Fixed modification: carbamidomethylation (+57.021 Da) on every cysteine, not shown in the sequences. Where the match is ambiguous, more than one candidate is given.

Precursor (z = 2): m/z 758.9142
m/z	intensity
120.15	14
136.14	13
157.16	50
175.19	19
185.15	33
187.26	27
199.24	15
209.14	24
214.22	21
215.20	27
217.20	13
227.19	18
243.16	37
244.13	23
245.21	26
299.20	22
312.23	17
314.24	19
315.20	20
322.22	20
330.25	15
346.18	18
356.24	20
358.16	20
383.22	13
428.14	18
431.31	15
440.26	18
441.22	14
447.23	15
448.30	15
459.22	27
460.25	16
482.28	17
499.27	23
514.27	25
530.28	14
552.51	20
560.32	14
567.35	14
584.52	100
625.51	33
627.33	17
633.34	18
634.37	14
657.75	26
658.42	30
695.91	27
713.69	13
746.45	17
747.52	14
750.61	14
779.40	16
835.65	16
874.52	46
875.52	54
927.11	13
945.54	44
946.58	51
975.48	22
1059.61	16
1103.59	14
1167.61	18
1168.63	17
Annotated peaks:
y6	633.34
y7	746.45
y9	874.52
y10	945.54
b2	215.20
b3	330.25
b4	459.22
y2-NH3	217.20
b3-H2O	312.23
b6-H2O	625.51
a2	187.26
a4 or y4-NH3	431.31
Rank 1: LTDELAGAINATLSK (99%)
Mods: none
Chemical formula: C65H113N17O24
Calculated monoisotopic mass: 1515.8144 Da
Precursor mass error: -0.4 ppm
Share of listed intensity explained: 20%
Bond coverage: 7 of 14
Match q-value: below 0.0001
Precursor neutral mass: 1515.814 Da

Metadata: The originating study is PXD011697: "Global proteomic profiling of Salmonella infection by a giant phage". For digestion, trypsin was used. Tandem mass spectra were obtained on Orbitrap Fusion Lumos. Fragment m/z values are accurate only to about 0.5.